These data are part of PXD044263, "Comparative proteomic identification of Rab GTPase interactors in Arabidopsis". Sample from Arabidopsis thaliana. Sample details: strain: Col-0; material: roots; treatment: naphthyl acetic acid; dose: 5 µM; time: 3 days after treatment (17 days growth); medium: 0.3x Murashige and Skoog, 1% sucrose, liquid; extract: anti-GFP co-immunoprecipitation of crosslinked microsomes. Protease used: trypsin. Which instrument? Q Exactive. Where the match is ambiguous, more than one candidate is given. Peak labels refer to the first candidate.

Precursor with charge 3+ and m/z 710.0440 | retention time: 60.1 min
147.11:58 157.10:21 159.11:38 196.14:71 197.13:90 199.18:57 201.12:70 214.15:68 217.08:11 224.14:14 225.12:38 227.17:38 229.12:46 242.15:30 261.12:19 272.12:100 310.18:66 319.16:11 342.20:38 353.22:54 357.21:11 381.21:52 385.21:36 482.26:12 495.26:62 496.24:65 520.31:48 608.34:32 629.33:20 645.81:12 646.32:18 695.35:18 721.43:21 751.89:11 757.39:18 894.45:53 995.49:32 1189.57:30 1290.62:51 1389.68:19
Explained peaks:
y1 147.11
internal GV 157.10
internal IL-CO 199.18
internal VT 201.12
a2 214.15
b2-H2O 224.14
b2-NH3 225.12
internal IL 227.17
internal DI 229.12
b2 242.15
internal GVD 272.12
y2 310.18
internal DIL 342.20
y3 381.21
internal LGVD 385.21
y4 482.26
b5-H2O 495.26
b5-NH3 496.24
b6-H2O 608.34
y5 629.33
y11²⁺ 645.81
y11²⁺ 13C 646.32
y12²⁺ 695.35
y13²⁺ 751.89
y6 757.39
y7 894.45
y8 995.49
y10 1189.57
y11 1290.62
y12 1389.68
Peptide: QLGVDILVTGHTHQFTAYK
Certainty: near certain
Modifications: none; Elemental formula: C97H150N26O28; Precursor mass error: -0.5 ppm; Backbone bonds with an ion: 13 of 18; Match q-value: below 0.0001; From protein: Vacuolar protein sorting-associated protein 29 (VPS29, Q9STT2); Stretches of unproven order: Q1-L2, G3-I6, G10-H11